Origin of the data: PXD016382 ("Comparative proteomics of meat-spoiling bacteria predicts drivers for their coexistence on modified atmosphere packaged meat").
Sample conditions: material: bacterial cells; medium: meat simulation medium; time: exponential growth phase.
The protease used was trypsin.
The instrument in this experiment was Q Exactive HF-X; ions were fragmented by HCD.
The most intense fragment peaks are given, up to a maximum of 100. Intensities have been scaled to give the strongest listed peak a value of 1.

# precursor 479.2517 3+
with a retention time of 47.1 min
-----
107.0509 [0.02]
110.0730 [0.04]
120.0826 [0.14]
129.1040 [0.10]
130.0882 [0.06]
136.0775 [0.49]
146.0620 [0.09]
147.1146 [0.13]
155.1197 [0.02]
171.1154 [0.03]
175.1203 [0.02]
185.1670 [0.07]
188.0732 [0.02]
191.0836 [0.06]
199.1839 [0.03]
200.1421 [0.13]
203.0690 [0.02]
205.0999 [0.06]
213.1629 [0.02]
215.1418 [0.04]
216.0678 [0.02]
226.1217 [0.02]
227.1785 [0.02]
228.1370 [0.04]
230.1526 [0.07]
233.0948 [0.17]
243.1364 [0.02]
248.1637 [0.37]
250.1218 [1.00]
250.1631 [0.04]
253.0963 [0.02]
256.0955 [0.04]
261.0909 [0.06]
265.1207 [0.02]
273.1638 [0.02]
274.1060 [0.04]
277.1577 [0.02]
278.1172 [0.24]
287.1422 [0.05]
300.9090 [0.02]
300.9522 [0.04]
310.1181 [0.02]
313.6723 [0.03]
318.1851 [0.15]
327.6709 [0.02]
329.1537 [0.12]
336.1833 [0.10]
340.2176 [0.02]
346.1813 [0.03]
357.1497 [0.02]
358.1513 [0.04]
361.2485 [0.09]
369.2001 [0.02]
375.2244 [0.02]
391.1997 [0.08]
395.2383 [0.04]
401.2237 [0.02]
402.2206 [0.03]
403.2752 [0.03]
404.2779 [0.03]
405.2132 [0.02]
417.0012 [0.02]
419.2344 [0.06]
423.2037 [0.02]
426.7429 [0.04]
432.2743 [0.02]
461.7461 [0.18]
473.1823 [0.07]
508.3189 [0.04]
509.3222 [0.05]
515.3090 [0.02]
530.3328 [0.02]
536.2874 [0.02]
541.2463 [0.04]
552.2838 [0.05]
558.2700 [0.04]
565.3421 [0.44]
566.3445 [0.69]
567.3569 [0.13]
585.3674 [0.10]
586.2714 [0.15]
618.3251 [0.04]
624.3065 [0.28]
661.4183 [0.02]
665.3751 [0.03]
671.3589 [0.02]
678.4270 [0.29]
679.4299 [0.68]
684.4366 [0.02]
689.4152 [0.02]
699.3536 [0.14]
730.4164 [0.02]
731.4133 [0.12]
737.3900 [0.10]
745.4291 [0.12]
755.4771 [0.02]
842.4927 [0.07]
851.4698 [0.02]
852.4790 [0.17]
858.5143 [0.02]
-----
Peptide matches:
- YGHDLILGGDFTK	secure
Mods: none | Elemental formula: C66H98N16O20 | Calculated mass: 1434.7143 Da | Mass error: +13.2 ppm | Intensity explained: 25% | Bond coverage: 8 of 12 | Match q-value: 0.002 | Observed mass: 1434.733 Da | Stretches of unproven order: Y1-H3, G8-D10
Fragment assignments:
110.0730,immonium H
120.0826,immonium F
129.1040,y1-H2O
130.0882,y1-NH3
136.0775,immonium Y
147.1146,y1
228.1370,internal LGG
230.1526,y2-H2O
248.1637,y2
310.1181,internal GHD
358.1513,b3
369.2001,y7++
395.2383,y3
423.2037,internal GHDL
473.1823,b4
558.2700,a5
586.2714,b5
624.3065,y6
671.3589,a6
699.3536,b6
737.3900,y7
Probable second peptide in the scan: NYIGFITK/2 at m/z 478.27, with b2 278.1172, y3 361.2485, b3 391.1997, y4 508.3189, y5 565.3421, y6 678.4270